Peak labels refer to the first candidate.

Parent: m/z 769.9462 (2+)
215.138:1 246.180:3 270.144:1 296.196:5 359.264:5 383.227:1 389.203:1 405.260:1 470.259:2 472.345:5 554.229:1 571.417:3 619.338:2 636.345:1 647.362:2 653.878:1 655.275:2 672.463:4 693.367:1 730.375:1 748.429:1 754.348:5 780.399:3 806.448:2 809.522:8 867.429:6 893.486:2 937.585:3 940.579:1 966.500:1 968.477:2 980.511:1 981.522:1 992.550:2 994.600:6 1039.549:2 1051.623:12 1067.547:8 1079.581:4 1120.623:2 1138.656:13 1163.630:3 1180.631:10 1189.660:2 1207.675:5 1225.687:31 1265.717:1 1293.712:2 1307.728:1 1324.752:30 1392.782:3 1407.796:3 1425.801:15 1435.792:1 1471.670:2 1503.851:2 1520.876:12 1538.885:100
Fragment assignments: 246.180 (y2), 359.264 (y3), 472.345 (y4), 571.417 (y5), 672.463 (y6), 809.522 (y7), 405.260 (y7++), 937.585 (y8), 994.600 (y9), 1051.623 (y10), 1138.656 (y11), 1225.687 (y12), 1324.752 (y13), 1425.801 (y14), 215.138 (b2), 730.375 (b8), 867.429 (b9), 968.477 (b10), 1067.547 (b11), 1180.631 (b12), 1293.712 (b13), 647.362 (b13++), 1392.782 (b14), 1207.675 (y12-H2O), 1307.728 (y13-NH3), 653.878 (y13-H2O++), 1407.796 (y14-H2O), 296.196 (b3-H2O), 383.227 (b4-H2O), 470.259 (b5-H2O), 1039.549 (a11), 1265.717 (a13), 1538.885 (prec)
Likeliest peptide: LTVSSGGQHTVLLVK - high
Modifications: none; Molecular formula: C68H119N19O21; Theoretical neutral mass: 1537.8828 Da; Share of listed intensity explained: 83%; Backbone bonds with an ion: 14 of 14; From protein: Regulator of chromosome condensation (Rcc1, Q8VE37); Protein's organism: Mus musculus; Neutral mass: 1537.878 Da; Cleavage: one end was not made by the enzyme; Stretches of unproven order: none

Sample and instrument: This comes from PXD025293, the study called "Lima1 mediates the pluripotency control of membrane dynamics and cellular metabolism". The origin of the sample is Mus musculus. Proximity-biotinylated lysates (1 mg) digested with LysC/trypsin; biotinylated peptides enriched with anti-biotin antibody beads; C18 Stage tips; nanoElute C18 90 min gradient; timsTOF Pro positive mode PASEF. The sample: treatment: proximity-dependent biotinylation of Lima1 interactors; extract: anti-biotin antibody enrichment of biotinylated peptides. Peptides were produced with trypsin as the protease. Measurements were performed with timsTOF Pro as the instrument. The software merged each recognised isotope cluster into one peak at charge 1.